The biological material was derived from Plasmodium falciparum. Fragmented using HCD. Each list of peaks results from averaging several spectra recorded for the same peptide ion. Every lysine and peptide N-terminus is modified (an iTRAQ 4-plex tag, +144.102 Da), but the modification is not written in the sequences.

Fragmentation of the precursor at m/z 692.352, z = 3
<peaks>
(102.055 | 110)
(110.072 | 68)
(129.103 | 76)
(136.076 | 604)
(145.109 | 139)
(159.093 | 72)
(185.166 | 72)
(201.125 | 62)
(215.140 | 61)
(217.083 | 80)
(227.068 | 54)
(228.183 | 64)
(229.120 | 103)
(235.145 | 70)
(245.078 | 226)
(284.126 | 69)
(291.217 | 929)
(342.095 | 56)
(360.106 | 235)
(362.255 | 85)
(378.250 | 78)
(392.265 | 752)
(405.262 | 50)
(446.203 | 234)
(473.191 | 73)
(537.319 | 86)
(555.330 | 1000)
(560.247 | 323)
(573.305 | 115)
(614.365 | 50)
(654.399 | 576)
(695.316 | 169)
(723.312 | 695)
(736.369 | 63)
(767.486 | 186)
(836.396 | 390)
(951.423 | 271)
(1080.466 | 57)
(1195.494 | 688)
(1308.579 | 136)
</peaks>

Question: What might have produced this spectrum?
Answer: EGDNYIDEDLLVYTK
Chance of being right: 99%

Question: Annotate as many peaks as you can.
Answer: y3 at 555.33; y1 at 291.22; y2 at 392.27; b5 at 723.31; b9 at 1195.49; imm(Y) at 136.08; y4 at 654.40; b6 at 836.40; b4 at 560.25; b7 at 951.42; int DED at 360.11; b3 at 446.20; int DE at 245.08; y5 at 767.49; a5 at 695.32; whole tag at 145.11; b10 at 1308.58; imm(E) at 102.06; int ID at 229.12; y3-H2O at 537.32; int DE-CO at 217.08; int IDED at 473.19; int ID-CO at 201.13; b8 at 1080.47; int DED-H2O at 342.10; int DE-H2O at 227.07

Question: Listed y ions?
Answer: y1, y2, y3, y4 and y5.

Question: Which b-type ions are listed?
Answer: b3, b4, b5, b6, b7, b8, b9 and b10.